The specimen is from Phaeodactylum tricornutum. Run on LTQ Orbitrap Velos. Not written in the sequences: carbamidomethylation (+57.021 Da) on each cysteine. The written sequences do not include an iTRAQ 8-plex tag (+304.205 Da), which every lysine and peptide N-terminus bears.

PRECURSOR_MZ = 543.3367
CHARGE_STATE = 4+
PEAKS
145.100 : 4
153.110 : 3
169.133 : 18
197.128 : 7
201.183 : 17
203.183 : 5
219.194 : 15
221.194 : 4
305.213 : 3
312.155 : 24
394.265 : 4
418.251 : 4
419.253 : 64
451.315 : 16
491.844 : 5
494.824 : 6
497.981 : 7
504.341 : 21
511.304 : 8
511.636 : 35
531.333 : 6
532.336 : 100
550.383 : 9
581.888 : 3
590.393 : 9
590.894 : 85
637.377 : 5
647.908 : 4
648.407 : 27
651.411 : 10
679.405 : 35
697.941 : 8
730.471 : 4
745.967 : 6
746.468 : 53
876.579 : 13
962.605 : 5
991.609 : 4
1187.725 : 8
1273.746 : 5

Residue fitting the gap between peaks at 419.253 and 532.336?
Spacing 113.083 -> leucine or isoleucine (L/I), residue mass 113.084.

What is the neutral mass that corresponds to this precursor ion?
That works out to 2169.318 Da: (m/z − 1.00728) × 4.

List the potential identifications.
NLFPVDPTKVK (0.99)

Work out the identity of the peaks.
169.133 = int. PV-CO | 197.128 = int. PV | 305.213 = intact tag | 312.155 = int. PVD | 394.265 = y5+++ | 419.253 = b1 | 451.315 = y1 | 491.844 = y3++ | 497.981 = y8+++ | 504.341 = a2 | 532.336 = b2 | 550.383 = y2 | 581.888 = y5-H2O++ | 590.894 = y5++ | 648.407 = y6++ | 651.411 = a3 | 679.405 = b3 | 697.941 = y7++ | 730.471 = int. PTKV | 746.468 = y8++

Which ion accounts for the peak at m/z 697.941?
That peak, m/z 697.941, is y7++: the last 7 residues (VDPTKVK), charge 2+.

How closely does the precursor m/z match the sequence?
Calculated m/z: 543.3395; error: -5.2 ppm.